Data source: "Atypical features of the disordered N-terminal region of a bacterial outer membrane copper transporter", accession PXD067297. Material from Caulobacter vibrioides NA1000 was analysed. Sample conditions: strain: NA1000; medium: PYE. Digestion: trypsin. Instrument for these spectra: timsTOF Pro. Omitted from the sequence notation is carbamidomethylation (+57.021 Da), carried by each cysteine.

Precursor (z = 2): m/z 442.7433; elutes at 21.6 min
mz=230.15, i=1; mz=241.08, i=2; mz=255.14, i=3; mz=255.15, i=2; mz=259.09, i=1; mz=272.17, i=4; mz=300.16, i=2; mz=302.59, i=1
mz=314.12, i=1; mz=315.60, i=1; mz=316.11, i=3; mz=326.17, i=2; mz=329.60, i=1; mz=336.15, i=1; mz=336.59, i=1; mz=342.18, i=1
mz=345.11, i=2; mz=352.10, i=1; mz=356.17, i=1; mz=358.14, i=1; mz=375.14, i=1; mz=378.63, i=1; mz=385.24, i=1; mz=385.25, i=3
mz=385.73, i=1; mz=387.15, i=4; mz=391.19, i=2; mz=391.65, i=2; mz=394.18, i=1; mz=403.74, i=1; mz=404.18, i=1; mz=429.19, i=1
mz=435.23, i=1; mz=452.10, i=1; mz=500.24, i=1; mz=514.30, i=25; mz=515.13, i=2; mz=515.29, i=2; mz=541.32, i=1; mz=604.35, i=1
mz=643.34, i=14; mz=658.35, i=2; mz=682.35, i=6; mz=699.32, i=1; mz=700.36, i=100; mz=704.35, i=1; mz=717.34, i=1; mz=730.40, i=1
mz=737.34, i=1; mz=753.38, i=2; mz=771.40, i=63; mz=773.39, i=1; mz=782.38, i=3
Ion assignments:
y2-NH3 255.15
y2 272.17
internal GEE 316.11
y3 385.25
internal AGEE 387.15
internal GEEI 429.19
b5 500.24
y4 514.30
y5 643.34
y6-H2O 682.35
y6 700.36
y7 771.40
Interpretation: LAGEEIPR
Match probability: 0.99
Alternatives: none close
Modified residues: none | Monoisotopic mass: 883.4763 Da | Precursor error: -4.8 ppm | Matched intensity: 80% | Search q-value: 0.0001 | Source protein: NADH-quinone oxidoreductase (nuoG, A0A0H3C8S6) | Cleavage: one end was not made by the enzyme | Order taken from the database: P7-R8